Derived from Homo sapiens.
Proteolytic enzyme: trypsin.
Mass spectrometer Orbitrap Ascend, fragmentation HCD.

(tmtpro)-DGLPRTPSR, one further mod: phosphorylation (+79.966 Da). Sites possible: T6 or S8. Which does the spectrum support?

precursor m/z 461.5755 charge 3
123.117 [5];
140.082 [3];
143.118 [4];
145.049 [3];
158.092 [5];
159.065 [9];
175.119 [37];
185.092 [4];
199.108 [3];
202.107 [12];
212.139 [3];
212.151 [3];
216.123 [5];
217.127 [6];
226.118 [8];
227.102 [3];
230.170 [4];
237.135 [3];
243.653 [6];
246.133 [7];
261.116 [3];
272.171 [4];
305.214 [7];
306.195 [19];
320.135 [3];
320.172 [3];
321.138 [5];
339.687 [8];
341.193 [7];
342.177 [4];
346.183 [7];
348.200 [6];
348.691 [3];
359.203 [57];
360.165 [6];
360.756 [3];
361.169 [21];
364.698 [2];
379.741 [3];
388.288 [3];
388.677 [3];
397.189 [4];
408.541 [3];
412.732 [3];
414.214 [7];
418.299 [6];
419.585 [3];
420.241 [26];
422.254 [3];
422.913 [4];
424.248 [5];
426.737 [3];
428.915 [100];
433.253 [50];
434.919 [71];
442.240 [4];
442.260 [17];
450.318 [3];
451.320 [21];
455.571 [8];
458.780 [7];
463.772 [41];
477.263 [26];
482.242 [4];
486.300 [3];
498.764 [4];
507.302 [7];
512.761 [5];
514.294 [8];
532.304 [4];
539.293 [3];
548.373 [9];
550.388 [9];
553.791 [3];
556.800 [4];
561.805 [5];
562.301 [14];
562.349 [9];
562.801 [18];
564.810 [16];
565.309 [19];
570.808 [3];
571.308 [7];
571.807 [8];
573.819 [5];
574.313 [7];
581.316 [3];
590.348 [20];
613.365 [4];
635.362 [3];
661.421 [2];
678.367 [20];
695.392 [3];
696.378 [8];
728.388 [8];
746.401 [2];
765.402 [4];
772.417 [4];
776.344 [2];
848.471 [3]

The site that agrees with y3 at 359.203 and b6²⁺ at 512.761 is T6 and not S8. Position of the modification: T6. Written out: (tmtpro)-DGLPRT(ph)PSR.

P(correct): 0.99
Interpreted peaks:
158.092	y1-NH3
175.119	y1
185.092	internal PS
305.214	tag ion
341.193	y3-H2O
342.177	y3-NH3
348.200	y6-H3PO4²⁺
359.203	y3
388.677	y6-NH3²⁺
397.189	y6²⁺
420.241	b1
422.254	b5²⁺
428.915	precursor-H3PO4³⁺
433.253	y8-H3PO4²⁺
442.240	y4-H3PO4
455.571	precursor-H2O³⁺
463.772	b6-H3PO4²⁺
477.263	b2
482.242	y8²⁺
512.761	b6²⁺
562.349	a3
590.348	b3
695.392	y6-H3PO4
776.344	y6-NH3